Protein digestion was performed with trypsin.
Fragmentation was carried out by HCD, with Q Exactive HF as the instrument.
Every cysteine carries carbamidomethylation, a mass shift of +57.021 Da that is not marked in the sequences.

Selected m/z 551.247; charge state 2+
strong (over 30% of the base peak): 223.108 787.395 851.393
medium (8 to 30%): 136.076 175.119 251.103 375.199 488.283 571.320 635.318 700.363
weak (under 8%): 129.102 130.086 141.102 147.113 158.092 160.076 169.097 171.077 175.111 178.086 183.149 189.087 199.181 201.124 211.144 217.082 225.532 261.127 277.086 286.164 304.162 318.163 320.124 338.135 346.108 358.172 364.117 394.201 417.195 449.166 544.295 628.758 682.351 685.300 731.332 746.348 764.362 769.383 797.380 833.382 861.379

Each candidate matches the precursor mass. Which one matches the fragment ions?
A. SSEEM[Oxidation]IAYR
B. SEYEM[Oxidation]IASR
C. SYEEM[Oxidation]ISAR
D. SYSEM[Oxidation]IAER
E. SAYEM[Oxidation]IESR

Answer: D
Looking at matched b and y ions, we get 1 for A, 2 for B, 3 for C, 10 for D and 1 for E.

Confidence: 99%
Ion assignments: immonium Y = 136.08, y1-NH3 = 158.09, y1 = 175.12, SE-CO internal = 189.09, SE internal = 217.08, a2 = 223.11, b2 = 251.10, M[Oxidation]I internal = 261.13, EM[Oxidation] internal = 277.09, y5-CH4SO 2+ = 286.16, y2 = 304.16, y5 2+ = 318.16, b3-H2O = 320.12, b3 = 338.14, SEM[Oxidation]-H2O internal = 346.11, y3-NH3 = 358.17, SEM[Oxidation] internal = 364.12, y3 = 375.20, y7-H2O 2+ = 417.20, b4-H2O = 449.17, y4 = 488.28, y5-CH4SO = 571.32, y5 = 635.32, y6-CH4SO = 700.36, y6-H2O = 746.35, y6 = 764.36, y7-CH4SO = 787.40, y7-H2O = 833.38, y7 = 851.39